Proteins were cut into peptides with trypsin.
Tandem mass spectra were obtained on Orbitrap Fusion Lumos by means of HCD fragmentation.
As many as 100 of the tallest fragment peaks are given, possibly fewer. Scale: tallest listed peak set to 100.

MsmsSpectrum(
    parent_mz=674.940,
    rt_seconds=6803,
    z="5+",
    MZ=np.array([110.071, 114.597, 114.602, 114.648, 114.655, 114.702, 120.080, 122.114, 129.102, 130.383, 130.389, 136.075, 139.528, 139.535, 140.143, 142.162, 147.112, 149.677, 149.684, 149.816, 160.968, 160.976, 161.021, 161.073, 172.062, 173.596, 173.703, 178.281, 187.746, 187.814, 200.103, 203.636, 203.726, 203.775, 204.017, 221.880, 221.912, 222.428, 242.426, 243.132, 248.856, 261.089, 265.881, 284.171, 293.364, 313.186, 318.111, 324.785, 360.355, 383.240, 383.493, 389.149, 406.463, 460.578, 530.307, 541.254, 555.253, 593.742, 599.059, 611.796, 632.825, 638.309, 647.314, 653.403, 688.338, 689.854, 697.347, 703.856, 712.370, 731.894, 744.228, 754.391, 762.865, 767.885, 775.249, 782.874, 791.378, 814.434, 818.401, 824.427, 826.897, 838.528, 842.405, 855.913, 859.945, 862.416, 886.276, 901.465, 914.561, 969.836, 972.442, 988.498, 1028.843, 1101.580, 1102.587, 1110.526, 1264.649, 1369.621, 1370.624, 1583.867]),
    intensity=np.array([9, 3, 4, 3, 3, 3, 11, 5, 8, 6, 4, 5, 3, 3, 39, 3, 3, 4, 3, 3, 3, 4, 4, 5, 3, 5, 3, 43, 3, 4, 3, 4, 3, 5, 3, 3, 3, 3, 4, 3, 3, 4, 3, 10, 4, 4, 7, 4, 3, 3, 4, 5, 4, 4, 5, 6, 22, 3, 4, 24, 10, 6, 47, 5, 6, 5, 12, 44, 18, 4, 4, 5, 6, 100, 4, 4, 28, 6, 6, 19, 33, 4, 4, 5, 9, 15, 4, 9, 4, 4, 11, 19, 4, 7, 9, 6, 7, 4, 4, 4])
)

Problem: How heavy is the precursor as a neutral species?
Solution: From (m/z − 1.00728) × 5 we get 3369.664 Da.

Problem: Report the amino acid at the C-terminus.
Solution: Lysine, K.

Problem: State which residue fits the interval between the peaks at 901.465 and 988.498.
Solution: It works out to 87.033, which fits serine (S) (residue mass 87.032).

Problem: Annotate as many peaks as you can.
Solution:
Imm-H 110.071
Imm-F 120.080
y(1)-H2O 129.102
Imm-Y 136.075
y(1) 147.112
int AAG 200.103
int ME 261.089
y(2) 284.171
int AIQ 313.186
int GME 318.111
y(3) 383.240
int AGME 389.149
y(4) 530.307
b(10)^2+ 555.253
b(11)^2+ 611.796
y(10)^2+ 632.825
b(12)-H2O^2+ 638.309
b(12)^2+ 647.314
y(11)-H2O^2+ 688.338
y(11)^2+ 697.347
b(13)^2+ 703.856
y(12)^2+ 762.865
b(14)^2+ 767.885
y(13)^2+ 791.378
y(6) 814.434
b(15)^2+ 824.427
y(14)^2+ 826.897
b(16)^2+ 859.945
y(15)^2+ 862.416
y(7) 901.465
b(9) 972.442
y(8) 988.498
y(9) 1101.580
y(9) 13C 1102.587
y(10) 1264.649

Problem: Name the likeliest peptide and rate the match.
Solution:
1. SSLDHGDFLHIAIQIAAGMEYLSSHFFVHK: 0.99

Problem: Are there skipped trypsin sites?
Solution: None.

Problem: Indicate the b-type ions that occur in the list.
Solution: b9, b10, b11, b12, b13, b14, b15 and b16.